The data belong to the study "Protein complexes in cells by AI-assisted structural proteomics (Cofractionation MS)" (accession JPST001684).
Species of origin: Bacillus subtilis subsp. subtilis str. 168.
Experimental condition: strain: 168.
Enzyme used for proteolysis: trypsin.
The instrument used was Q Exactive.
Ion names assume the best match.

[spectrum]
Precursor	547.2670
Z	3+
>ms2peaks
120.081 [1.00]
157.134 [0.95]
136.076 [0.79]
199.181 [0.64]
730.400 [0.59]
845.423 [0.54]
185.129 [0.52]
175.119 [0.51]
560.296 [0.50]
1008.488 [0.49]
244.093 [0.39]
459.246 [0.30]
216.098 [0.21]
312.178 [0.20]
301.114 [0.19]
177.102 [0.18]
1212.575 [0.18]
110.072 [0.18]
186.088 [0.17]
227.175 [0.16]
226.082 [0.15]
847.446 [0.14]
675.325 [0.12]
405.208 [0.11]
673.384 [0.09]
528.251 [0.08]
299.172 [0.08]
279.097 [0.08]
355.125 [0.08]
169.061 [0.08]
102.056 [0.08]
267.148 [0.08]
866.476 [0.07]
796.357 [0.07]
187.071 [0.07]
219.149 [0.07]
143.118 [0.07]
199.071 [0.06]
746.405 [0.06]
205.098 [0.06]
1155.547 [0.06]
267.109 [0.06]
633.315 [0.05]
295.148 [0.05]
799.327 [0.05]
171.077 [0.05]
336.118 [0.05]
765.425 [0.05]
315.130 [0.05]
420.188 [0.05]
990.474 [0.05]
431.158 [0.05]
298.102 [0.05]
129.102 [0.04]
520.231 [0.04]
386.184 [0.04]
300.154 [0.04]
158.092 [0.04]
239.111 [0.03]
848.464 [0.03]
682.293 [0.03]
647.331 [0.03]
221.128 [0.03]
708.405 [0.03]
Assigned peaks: 102.056 imm(E), 110.072 imm(H), 120.081 imm(F), 136.076 imm(Y), 157.134 a2, 158.092 y1-NH3, 169.061 int EG-H2O, 175.119 y1, 177.102 int GF-CO, 185.129 b2, 186.088 int AN, 187.071 int EG, 205.098 int GF, 216.098 int NE-CO, 226.082 int NE-H2O, 244.093 int NE, 279.097 int YD, 295.148 y2-NH3, 299.172 b3, 301.114 int NEG, 312.178 y2, 315.130 int ANE, 336.118 int YDG, 386.184 int TFH, 459.246 y3, 560.296 y4, 673.384 y5, 730.400 y6, 845.423 y7, 990.474 y8-H2O, 1008.488 y8, 1212.575 y10
Peptide: LANEGFYDGLTFHR - high
Intensity explained: 78%
Bonds covered: 11 of 13
Source protein: Peptidyl-prolyl cis-trans isomerase B (ppiB, P35137)
Position in protein: 33-46
Taxon: Bacillus subtilis
Precursor neutral mass: 1638.779 Da